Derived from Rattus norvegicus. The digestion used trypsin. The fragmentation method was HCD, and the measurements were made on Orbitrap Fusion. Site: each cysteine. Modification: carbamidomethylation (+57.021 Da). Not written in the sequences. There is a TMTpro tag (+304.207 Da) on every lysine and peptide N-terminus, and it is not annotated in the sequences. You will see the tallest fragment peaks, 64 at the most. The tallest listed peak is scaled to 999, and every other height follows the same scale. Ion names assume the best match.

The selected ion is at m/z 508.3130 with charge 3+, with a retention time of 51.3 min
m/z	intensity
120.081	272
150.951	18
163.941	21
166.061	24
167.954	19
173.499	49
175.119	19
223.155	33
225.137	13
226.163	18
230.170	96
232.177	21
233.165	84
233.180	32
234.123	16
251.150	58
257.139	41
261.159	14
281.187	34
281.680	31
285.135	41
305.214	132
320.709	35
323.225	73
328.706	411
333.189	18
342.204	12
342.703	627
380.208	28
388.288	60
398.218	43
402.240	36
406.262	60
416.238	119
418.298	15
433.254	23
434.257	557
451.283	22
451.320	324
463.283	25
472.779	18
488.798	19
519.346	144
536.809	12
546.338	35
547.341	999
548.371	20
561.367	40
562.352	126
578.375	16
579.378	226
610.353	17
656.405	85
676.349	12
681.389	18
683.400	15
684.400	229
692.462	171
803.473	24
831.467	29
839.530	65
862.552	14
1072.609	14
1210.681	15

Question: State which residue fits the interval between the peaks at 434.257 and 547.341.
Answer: The difference is 113.084, which corresponds to leucine or isoleucine (L/I), residue mass 113.084.

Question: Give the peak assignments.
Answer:
  120.08 immonium F
  223.16 int(LH-CO)
  226.16 y1++
  233.17 int(FL-CO)
  251.15 int(LH)
  257.14 int(HF-CO)
  261.16 int(FL)
  281.68 y2-NH3++
  285.14 int(HF)
  305.21 intact tag
  342.70 b3++
  398.22 int(LHF)
  406.26 a1
  416.24 b4++
  434.26 b1
  451.32 y1
  472.78 b5++
  488.80 y5++
  519.35 a2
  536.81 b6++
  547.34 b2
  561.37 y2-H2O
  562.35 y2-NH3
  579.38 y2
  656.41 a3
  684.40 b3
  692.46 y3
  803.47 a4
  831.47 b4
  839.53 y4
  1072.61 b6

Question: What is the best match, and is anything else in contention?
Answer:
  ELHFLQK [secure]

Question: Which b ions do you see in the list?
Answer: b1, b2, b3, b4, b5 and b6.

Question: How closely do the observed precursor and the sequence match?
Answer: The calculated m/z is 508.3128, so the error is +0.5 ppm.